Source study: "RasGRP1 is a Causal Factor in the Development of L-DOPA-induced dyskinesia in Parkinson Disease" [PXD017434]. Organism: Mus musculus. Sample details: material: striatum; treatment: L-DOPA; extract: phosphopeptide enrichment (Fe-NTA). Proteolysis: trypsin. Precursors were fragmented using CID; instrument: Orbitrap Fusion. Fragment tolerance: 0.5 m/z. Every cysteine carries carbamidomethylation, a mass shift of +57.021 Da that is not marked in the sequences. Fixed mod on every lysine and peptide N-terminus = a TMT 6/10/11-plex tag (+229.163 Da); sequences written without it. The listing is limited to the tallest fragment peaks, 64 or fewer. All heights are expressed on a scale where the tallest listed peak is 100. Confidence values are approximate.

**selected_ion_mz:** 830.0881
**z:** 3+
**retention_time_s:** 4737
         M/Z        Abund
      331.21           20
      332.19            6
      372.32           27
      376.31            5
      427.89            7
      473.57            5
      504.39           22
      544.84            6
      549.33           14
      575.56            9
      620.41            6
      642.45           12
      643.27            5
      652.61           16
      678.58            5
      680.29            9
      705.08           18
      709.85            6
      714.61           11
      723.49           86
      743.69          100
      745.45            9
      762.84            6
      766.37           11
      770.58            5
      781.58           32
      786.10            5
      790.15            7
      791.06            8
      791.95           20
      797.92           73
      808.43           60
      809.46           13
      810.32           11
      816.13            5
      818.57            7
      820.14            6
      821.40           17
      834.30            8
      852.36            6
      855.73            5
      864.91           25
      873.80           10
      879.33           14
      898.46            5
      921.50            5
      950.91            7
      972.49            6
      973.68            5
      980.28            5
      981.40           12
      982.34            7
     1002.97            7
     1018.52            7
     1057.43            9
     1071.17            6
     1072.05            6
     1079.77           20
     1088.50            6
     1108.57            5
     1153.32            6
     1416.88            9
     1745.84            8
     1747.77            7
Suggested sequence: TPGPPSSQGS(ph)PVDTQPAAQK, probability 95%
Chemical formula: C98[13C]8H173N26[15N]2O38P
Theoretical neutral mass: 2487.2412 Da
Precursor mass error: +0.5 ppm
Share of listed intensity explained: 43%
Cleavages seen: 10 of 19
Precursor neutral mass: 2487.242 Da
Order taken from the database: P2-S6, G9-S10, P11-D13, T14-Q15, P16-A17
Peak identities:
331.21 → b1
372.32 → y5^2
376.31 → y1
504.39 → y2
575.56 → y3
642.45 → y10^2
652.61 → b12-98^2
709.85 → b13-98^2
743.69 → y5
745.45 → y12-18^2
766.37 → b6
797.92 → prec-98^3
818.57 → y13^2
873.80 → b15^2
972.49 → y7
981.40 → b8
982.34 → b8 13C
1057.43 → b19^2
1079.77 → y19^2
1745.84 → b15